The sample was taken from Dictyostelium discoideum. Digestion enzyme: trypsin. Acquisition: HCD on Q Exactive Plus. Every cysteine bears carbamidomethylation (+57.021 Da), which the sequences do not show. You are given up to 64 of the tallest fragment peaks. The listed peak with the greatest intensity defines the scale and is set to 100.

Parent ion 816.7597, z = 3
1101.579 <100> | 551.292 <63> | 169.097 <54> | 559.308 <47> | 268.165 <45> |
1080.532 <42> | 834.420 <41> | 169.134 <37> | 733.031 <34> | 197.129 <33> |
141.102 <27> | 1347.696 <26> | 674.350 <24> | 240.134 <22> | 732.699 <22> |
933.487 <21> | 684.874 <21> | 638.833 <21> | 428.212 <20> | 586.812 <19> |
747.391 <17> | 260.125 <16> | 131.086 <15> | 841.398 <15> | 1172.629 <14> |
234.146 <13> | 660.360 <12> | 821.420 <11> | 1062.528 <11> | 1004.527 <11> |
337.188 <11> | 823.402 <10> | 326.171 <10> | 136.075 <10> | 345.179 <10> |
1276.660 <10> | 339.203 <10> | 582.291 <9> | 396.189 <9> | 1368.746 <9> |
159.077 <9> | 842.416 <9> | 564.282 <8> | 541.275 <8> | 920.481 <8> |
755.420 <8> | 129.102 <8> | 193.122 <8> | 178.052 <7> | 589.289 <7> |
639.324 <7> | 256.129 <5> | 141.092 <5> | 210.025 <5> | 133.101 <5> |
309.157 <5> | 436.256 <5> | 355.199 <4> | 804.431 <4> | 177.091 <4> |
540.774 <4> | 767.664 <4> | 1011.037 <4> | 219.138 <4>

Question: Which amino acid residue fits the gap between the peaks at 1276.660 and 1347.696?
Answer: The step is 71.036; alanine (A) has residue mass 71.037 and matches it.

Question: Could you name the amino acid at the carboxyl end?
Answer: K = lysine.

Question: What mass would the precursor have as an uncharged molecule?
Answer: That works out to 2447.257 Da: (m/z − 1.00728) × 3.

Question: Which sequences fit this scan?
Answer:
- SATPAPASSAPAAPVAPAVSSTPVESK - very high

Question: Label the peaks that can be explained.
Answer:
* 234.146 = y(2) +SK
* 559.308 = y(5) +PVE
* 660.360 = y(6) +T
* 747.391 = y(7) +S
* 834.420 = y(8) +S
* 933.487 = y(9) +V
* 1004.527 = y(10) +A
* 1101.579 = y(11) +P
* 551.292 = y(11)(2+)
* 1172.629 = y(12) +A
* 586.812 = y(12)(2+)
* 1368.746 = y(14) +PV
* 684.874 = y(14)(2+)
* 804.431 = y(17)(2+) +PAA
* 1011.037 = y(22)(2+)
* 159.077 = b(2) +SA
* 260.125 = b(3) +T
* 428.212 = b(5) +PA
* 841.398 = b(10)
* 1080.532 = b(13) +PAA
* 1276.660 = b(15) +PV
* 1347.696 = b(16) +A
* 129.102 = y(1)-H2O
* 345.179 = y(3)-H2O
* 823.402 = b(10)-H2O
* 1062.528 = b(13)-H2O
* 141.102 = int(PA-CO)
* 169.097 = int(PA)
* 169.134 = int(PV-CO)
* 197.129 = int(PV)
* 240.134 = int(APA)
* 256.129 = int(PAS)
* 268.165 = int(APV)
* 326.171 = int(PVE)
* 337.188 = int(PAPA)
* 339.203 = int(AAPV)
* 355.199 = int(PAVS)
* 436.256 = int(PAAPV)

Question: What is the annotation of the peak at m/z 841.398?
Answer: The signal at m/z 841.398 corresponds to b(10), namely the first 10 residues (SATPAPASSA), charge 1+.

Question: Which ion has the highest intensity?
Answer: The annotation at m/z 1101.579 is y(11), which stands for the last 11 residues (PAVSSTPVESK), charge 1+.

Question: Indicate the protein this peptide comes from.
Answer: Adenylyl cyclase-associated protein (cap, P54654), residues 224 to 250.

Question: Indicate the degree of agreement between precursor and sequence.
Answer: The mass error is +1.2 ppm, as the calculated m/z is 816.7587.